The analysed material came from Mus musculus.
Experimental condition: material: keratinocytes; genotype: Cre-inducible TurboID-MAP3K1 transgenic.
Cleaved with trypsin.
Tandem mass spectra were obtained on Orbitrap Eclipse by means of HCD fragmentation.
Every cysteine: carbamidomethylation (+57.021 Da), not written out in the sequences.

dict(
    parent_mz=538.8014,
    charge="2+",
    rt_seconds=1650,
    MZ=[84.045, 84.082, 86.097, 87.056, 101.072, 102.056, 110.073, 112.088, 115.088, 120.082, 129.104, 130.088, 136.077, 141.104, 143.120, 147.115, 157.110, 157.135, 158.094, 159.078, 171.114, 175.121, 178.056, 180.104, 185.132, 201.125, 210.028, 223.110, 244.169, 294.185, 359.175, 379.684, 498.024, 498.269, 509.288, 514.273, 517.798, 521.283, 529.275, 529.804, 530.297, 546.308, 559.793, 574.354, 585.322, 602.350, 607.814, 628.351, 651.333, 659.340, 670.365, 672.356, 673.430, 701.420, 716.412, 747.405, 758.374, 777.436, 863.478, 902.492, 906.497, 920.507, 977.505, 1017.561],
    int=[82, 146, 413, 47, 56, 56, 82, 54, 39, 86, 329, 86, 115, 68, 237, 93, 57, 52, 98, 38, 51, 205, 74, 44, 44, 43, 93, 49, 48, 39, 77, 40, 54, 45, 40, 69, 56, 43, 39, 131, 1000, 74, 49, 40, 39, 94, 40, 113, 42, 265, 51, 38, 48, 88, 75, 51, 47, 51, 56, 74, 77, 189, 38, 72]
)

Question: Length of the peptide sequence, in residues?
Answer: Length: 11 residues.

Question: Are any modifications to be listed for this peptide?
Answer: No, nothing to report.

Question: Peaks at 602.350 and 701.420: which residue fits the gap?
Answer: Measured gap 99.070 versus residue mass 99.068: a match to valine (V).

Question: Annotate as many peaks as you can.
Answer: 175.121 -> y1, 546.308 -> y6, 716.412 -> y8, 863.478 -> y9, 920.507 -> y10, 602.350 -> b6, 701.420 -> b7, 902.492 -> b10, 157.110 -> y1-H2O, 158.094 -> y1-NH3, 359.175 -> y4-NH3, 529.275 -> y6-NH3, 585.322 -> b6-NH3, 574.354 -> a6, 529.804 -> p-H2O^2, 530.297 -> p-NH3^2, 143.120 -> GI-CO internal, 157.135 -> IA-CO internal, 171.114 -> GI internal, 185.132 -> IA internal, 86.097 -> imm. L/I, 112.088 -> imm. R-NH3, 120.082 -> imm. F

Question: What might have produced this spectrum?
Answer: RGFGIAVSGGR (confidence 99%)

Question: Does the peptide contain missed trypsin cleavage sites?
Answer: The sequence shows 1: after R1.

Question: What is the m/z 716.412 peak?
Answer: m/z 716.412 is due to y8, that is, the last 8 residues (GIAVSGGR), charge 1+.

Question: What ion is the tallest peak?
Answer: m/z 530.297, ion p-NH3^2, the whole peptide after loss of ammonia.